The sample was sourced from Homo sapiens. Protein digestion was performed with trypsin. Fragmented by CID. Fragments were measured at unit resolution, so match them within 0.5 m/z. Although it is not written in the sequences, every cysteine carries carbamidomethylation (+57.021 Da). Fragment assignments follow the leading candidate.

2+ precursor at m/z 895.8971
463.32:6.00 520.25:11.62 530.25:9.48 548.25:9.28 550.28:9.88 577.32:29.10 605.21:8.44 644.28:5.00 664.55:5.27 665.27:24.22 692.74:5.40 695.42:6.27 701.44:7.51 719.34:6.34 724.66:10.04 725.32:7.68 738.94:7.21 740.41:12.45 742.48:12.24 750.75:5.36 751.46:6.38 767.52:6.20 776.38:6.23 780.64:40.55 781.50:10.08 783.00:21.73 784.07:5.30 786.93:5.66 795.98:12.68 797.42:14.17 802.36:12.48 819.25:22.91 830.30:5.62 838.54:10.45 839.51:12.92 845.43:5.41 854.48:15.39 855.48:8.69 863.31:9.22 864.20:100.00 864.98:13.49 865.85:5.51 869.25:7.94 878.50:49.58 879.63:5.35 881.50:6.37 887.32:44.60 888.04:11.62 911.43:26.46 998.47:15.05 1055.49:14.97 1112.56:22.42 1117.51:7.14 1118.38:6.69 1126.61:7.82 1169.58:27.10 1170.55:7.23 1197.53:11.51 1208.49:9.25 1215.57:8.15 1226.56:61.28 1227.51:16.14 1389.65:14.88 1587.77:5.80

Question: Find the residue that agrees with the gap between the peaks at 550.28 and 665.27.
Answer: The observed gap, 114.99, agrees with the residue mass of aspartate (D), 115.03.

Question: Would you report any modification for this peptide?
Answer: Yes, the following: oxidation on M7.

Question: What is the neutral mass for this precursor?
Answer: Neutral mass = 2 × (m/z − 1.00728) = 1789.780 Da.

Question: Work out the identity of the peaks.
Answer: 550.28 y5; 665.27 y6; 802.36 y7; 1208.49 y10; 783.00 y13^2; 839.51 y14^2; 1126.61 b9; 701.44 b11^2; 1587.77 b13; 725.32 b6-18; 887.32 precursor-18^2

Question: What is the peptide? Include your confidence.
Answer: LLVQECM[+15.9949]VHDCADGK (99%)

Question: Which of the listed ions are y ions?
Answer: y5, y6, y7, y10, y13 and y14.

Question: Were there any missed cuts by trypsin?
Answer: None present.

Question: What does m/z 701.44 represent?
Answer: The peak at m/z 701.44 is assigned to b11^2, which represents the first 11 residues (LLVQECMVHDC), charge 2+.

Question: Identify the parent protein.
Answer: Urokinase-type plasminogen activator (PLAU, P00749), residues 141 to 155.